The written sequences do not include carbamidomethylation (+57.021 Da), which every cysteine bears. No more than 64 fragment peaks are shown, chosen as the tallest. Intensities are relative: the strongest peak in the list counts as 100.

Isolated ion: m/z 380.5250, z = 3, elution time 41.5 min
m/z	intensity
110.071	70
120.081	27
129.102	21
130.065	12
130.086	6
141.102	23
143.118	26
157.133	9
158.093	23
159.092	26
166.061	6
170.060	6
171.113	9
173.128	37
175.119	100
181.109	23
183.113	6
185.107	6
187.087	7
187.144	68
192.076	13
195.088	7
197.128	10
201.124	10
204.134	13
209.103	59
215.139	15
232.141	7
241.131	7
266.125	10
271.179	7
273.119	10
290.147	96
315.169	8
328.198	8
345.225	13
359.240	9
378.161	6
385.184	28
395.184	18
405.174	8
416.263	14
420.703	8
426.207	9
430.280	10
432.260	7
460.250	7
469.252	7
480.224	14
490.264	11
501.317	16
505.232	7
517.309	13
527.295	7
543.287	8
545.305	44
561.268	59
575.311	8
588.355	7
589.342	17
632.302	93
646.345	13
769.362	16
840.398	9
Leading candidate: IWAHAGVDDR [secure, 99%]
Molecular formula: C50H74N16O15
Precursor error: +1.1 ppm
Share of listed intensity explained: 52%
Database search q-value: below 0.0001
Protein match: Probable O-methyltransferase Rv1703c (Rv1703c, L0TAD5)
Order not shown by the fragments: I1-W2, G6-V7
Fragment ions:
110.071	70	Imm-H
120.081	27	?
129.102	21	?
130.065	12	?
130.086	6	?
141.102	23	?
143.118	26	?
157.133	9	?
158.093	23	y1-NH3
159.092	26	Imm-W
166.061	6	?
170.060	6	?
171.113	9	?
173.128	37	?
175.119	100	y1
181.109	23	int(AH-CO)
183.113	6	?
185.107	6	?
187.087	7	?
187.144	68	?
192.076	13	?
195.088	7	?
197.128	10	?
201.124	10	?
204.134	13	?
209.103	59	int(AH)
215.139	15	?
232.141	7	?
241.131	7	?
266.125	10	int(HAG)
271.179	7	?
273.119	10	y2-NH3
290.147	96	y2
315.169	8	?
328.198	8	?
345.225	13	?
359.240	9	?
378.161	6	?
385.184	28	y7 2+
395.184	18	int(WAH)
405.174	8	y3
416.263	14	?
420.703	8	y8 2+
426.207	9	?
430.280	10	?
432.260	7	?
460.250	7	?
469.252	7	?
480.224	14	?
490.264	11	?
501.317	16	?
505.232	7	y9-NH3 2+
517.309	13	?
527.295	7	?
543.287	8	?
545.305	44	?
561.268	59	y5
575.311	8	?
588.355	7	?
589.342	17	?
632.302	93	y6
646.345	13	?
769.362	16	y7
840.398	9	y8

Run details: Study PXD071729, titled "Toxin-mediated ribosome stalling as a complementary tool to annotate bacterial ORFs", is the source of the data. Species of origin: Mycobacterium tuberculosis H37Rv. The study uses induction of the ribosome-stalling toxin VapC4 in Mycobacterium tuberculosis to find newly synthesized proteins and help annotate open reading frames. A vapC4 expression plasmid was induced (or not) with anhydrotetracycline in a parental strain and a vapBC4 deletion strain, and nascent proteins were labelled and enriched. Protein cleavage by trypsin. The data come from Orbitrap Eclipse.